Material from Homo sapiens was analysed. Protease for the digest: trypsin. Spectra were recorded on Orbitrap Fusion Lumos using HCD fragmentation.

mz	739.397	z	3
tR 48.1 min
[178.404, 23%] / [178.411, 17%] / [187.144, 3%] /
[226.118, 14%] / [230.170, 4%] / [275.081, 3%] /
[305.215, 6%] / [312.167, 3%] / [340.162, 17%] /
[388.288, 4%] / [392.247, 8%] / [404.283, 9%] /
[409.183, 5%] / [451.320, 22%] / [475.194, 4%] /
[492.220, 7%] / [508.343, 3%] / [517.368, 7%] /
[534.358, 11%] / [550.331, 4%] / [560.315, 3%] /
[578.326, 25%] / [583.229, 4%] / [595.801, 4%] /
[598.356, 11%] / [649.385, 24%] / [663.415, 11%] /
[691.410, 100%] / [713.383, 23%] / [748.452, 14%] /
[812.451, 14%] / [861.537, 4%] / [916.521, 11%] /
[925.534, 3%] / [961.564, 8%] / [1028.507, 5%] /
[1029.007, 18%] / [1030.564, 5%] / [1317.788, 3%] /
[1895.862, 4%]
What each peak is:
451.320  y1 +K[TMTpro]
598.356  y2 +M[Oxidation]
713.383  y3 +D
812.451  y4 +V
925.534  y5 +L
392.247  b1 +[TMTpro]-S
578.326  b2 +W
691.410  b3 +L
916.521  b5 +PQ
1030.564  b6 +N
534.358  y2-64
649.385  y3-64
748.452  y4-64
861.537  y5-64
560.315  b2-18
550.331  a2
663.415  a3
226.118  internal-PQ
275.081  internal-NC[Carbamidomethyl]
340.162  internal-PQN
305.215  whole tag
Proposed peptide: [TMTpro]-SWLPQNC[Carbamidomethyl]TLVDM[Oxidation]K[TMTpro]
Match confidence: 99%
Mods: a TMTpro tag on the N-terminus, carbamidomethylation on C7, oxidation on M12 and a TMTpro tag on K13 | Elemental formula: C85[13C]14H160N20[15N]4O28S2 | Matched intensity: 71% | Cleavages seen: 10 of 12 | Taxon: Homo sapiens | Measured neutral mass: 2215.169 Da | Residues the ladder does not order: P4-Q5, C7-T8